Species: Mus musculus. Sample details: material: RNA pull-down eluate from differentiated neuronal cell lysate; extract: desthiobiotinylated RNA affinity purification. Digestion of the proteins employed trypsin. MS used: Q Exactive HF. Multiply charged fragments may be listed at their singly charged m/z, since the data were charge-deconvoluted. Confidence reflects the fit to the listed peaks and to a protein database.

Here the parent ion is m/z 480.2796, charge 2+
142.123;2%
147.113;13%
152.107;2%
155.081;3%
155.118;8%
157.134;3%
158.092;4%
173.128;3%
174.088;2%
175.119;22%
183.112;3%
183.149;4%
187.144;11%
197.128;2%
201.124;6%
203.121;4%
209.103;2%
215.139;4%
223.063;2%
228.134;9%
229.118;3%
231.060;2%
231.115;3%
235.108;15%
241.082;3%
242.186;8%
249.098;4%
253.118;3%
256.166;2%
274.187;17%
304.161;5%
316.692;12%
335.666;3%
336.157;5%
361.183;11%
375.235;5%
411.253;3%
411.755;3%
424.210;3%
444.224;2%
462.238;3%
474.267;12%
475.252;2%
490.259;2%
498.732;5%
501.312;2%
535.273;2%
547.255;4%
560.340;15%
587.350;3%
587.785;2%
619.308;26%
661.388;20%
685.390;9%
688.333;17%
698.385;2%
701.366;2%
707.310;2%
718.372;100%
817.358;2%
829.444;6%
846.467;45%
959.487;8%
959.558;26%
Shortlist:
1) IKVEDLSR - confident, 99%
Modified residues: none; Chemical formula: C41H74N12O14; Monoisotopic mass: 958.5447 Da; Mass error: -0.1 ppm; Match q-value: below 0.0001; Source protein: rRNA methyltransferase 3, mitochondrial (Mrm3, Q5ND52)
Matched peaks:
158.092	y(1)-NH3
173.128	internal LS-CO
175.119	y(1)
183.112	internal LS-H2O
201.124	internal LS
229.118	internal VE
242.186	b(2)
375.235	y(3)
490.259	y(4)
619.308	y(5)
718.372	y(6)
829.444	y(7)-NH3
846.467	y(7)